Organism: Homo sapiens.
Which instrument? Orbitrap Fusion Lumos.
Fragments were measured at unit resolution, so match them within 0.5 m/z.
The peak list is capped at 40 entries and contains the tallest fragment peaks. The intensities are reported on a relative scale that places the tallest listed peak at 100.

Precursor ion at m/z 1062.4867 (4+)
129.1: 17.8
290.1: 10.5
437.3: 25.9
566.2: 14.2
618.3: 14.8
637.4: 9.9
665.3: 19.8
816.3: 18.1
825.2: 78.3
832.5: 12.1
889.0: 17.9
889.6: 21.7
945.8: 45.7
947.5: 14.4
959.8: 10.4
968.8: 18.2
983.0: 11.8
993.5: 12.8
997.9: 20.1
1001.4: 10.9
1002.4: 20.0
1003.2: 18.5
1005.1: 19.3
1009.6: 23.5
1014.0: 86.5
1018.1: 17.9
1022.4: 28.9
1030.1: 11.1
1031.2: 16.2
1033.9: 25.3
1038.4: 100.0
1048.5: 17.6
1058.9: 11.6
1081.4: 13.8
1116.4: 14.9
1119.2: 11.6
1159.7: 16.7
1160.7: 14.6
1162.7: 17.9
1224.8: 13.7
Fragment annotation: none made
Best hit: no reliable match
Observed mass: 4245.918 Da